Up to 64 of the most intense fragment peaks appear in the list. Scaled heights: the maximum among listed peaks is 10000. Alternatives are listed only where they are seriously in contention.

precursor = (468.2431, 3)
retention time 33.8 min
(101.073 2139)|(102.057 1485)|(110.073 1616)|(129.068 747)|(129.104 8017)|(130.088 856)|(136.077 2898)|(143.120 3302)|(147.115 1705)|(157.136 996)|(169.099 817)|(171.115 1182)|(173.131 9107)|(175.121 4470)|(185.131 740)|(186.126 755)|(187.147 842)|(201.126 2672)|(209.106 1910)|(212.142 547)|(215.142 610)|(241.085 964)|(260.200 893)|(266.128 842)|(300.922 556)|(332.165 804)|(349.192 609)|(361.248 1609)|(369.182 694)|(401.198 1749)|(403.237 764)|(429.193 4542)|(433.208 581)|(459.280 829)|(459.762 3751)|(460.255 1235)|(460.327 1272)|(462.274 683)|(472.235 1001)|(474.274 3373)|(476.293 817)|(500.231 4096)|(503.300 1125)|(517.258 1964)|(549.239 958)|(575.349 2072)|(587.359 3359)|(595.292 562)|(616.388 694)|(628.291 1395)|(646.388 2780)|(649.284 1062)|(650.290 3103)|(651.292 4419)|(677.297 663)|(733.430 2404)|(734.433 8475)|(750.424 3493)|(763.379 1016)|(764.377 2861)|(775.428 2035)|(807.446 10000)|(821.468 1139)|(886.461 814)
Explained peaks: 101.073 (imm. Q), 102.057 (imm. E), 110.073 (imm. H), 129.104 (y1-18), 130.088 (y1-17), 136.077 (imm. Y), 147.115 (y1), 209.106 (b2), 260.200 (y2), 266.128 (b3), 361.248 (y3), 401.198 (a4), 429.193 (b4), 472.235 (a5), 500.231 (b5), 575.349 (y5), 628.291 (b6), 646.388 (y6), 775.428 (y7), 886.461 (y8-17)
Putative peptide: HAGYAQEADVTIK 99%
Modified residues: none
Molecular formula: C61H95N17O21
Monoisotopic mass: 1401.6888 Da
Matched intensity: 33%
Bond coverage: 10 of 12
Protein match: CTP synthase (pyrG, A0AB35G1U6)
Protein positions: 319-331
Order taken from the database: H1-A2, D9-V10
Probably mixed in: KGYLAIDR (2+, m/z 468.28): 175.121 (y1), 186.126 (b2), 349.192 (b3), 403.237 (y3), 462.274 (b4), 474.274 (y4), 587.359 (y5), 750.424 (y6), 807.446 (y7)

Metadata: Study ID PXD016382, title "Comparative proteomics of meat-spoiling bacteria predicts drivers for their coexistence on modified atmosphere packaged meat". Experimental condition: material: bacterial cells; medium: meat simulation medium; time: exponential growth phase. Protein digestion was performed with trypsin. The instrument was Q Exactive HF-X, and the fragmentation method was HCD.